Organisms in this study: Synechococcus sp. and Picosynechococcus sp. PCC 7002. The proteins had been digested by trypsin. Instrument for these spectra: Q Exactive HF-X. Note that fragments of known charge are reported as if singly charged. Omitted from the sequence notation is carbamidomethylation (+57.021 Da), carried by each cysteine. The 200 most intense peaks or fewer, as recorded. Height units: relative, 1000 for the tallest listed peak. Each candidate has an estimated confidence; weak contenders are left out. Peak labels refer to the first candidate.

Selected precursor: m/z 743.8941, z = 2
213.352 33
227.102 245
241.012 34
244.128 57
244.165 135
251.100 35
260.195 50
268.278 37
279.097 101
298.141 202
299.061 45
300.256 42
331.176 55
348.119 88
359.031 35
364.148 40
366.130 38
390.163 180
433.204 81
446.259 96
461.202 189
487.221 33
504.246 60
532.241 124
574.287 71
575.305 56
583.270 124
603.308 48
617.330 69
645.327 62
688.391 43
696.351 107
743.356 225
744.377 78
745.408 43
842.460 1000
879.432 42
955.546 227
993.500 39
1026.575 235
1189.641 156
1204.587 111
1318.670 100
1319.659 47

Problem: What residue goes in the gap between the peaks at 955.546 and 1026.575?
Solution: With a residue mass of 71.037, alanine (A) matches the gap of 71.029.

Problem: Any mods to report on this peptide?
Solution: No, nothing to report.

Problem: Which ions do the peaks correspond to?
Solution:
- y2 +IK, 260.195
- y4 +GE, 446.259
- y5 +E, 575.305
- y6 +L, 688.391
- y8 +PG, 842.460
- y9 +L, 955.546
- y10 +A, 1026.575
- y11 +Y, 1189.641
- y12 +E, 1318.670
- b3 +APE, 298.141
- b4 +Y, 461.202
- b5 +A, 532.241
- b6 +L, 645.327
- a4, 433.204
- a5, 504.246
- a6, 617.330
- internal-PE, 227.102
- internal-EYA, 364.148
- internal-PEY, 390.163
- internal-PEYAL, 574.287
- internal-PGLEGE, 583.270

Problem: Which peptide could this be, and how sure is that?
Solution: APEYALPGLEGEIK
Confidence: 99%
Also possible: none close